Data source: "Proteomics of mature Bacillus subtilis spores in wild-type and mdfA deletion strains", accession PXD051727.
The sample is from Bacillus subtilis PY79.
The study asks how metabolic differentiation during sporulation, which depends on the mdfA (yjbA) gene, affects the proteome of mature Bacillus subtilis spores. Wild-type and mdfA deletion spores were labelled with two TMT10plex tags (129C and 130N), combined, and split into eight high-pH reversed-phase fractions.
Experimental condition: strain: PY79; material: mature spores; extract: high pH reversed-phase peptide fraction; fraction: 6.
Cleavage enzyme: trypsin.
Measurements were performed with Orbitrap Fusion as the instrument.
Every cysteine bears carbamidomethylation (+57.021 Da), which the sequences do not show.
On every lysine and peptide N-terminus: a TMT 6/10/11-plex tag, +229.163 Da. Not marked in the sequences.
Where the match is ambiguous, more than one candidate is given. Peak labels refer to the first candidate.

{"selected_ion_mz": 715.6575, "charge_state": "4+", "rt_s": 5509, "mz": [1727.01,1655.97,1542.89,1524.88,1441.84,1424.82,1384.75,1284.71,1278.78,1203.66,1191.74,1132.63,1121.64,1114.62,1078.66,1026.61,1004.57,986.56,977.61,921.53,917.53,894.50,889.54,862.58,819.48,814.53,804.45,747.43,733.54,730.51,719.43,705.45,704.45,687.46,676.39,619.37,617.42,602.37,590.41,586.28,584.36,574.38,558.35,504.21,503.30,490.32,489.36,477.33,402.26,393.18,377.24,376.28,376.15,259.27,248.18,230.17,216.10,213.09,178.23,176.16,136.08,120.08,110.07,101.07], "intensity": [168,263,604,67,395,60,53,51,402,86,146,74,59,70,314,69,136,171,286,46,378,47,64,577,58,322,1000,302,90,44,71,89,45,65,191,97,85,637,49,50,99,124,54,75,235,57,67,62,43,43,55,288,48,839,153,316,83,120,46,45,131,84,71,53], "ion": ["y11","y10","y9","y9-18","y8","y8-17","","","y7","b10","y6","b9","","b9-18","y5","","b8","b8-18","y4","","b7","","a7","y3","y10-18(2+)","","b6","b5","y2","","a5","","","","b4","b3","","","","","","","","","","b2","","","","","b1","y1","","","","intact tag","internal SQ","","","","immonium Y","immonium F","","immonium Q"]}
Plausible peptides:
#1 FLEGAGLSQAITYSLTN[+0.9840]EKK via the M+1 peak: 90%
Mods: deamidation on N17
Matched intensity: 65%
From protein: Phenylalanine--tRNA ligase beta subunit (pheT, P17922)
Measured neutral mass: 2858.601 Da (M+1 peak)